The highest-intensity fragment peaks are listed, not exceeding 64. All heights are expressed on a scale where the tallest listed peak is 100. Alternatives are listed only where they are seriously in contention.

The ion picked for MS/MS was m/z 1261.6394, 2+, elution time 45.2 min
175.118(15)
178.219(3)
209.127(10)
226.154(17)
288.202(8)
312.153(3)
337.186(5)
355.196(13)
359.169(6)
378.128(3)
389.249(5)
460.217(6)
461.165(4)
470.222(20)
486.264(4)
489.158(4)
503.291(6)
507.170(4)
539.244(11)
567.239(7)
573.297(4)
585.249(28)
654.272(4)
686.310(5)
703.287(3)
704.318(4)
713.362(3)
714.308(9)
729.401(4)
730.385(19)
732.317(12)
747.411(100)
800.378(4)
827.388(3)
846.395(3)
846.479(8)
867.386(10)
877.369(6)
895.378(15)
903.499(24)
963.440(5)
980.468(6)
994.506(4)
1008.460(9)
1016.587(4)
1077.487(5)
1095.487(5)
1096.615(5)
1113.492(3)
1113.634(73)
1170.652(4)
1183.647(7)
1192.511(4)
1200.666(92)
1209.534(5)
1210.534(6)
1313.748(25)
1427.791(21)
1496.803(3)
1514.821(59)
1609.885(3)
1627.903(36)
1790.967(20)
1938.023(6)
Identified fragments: 175.12 y1+ +R, 288.20 y2+ +L, 389.25 y3+ +T, 503.29 y4+ +N, 747.41 y6+ +PF, 846.48 y7+ +V, 903.50 y8+ +G, 1016.59 y9+ +L, 1113.63 y10+ +P, 1200.67 y11+ +S, 1313.75 y12+ +I, 1427.79 y13+ +N, 1514.82 y14+ +S, 1627.90 y15+ +L, 1790.97 y16+ +Y, 1938.02 y17+ +F, 226.15 b2+ +[Delta:H(2)C(2)]-AK, 355.20 b3+ +E, 470.22 b4+ +D, 585.25 b5+ +D, 732.32 b6+ +F, 895.38 b7+ +Y, 1008.46 b8+ +L, 1095.49 b9+ +S, 1209.53 b10+ +N, 486.26 y4-NH3+, 729.40 y6-H2O+, 730.39 y6-NH3+, 1096.62 y10-NH3+, 1183.65 y11-NH3+, 1496.80 y14-H2O+, 1609.89 y15-H2O+, 209.13 b2-NH3+, 337.19 b3-H2O+, 567.24 b5-H2O+, 714.31 b6-H2O+, 877.37 b7-H2O+, 1077.49 b9-H2O+, 1192.51 b10-NH3+, 704.32 a6+, 867.39 a7+, 980.47 a8+, 359.17 internal PFN, 378.13 internal DDF, 460.22 internal PFNT, 507.17 internal EDDF, 539.24 internal DFYL, 573.30 internal PFNTL, 1210.53 b10+ isotope
ID: [Delta:H(2)C(2)]-AKEDDFYLSNISPLGVPFNTLR, 0.85
Modified residues: an acetaldehyde adduct on the N-terminus | Backbone bonds with an ion: 19 of 21 | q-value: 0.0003 | Neutral mass: 2521.264 Da | Residues whose order the peaks leave open: A1-K2, P17-F18

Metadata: Species: Flavobacterium johnsoniae UW101. Sample details: strain: UW101; material: soluble fraction; extract: SDS-PAGE gel bands, trypsin digest. Protease used: trypsin. Acquisition instrument: Orbitrap Fusion Lumos.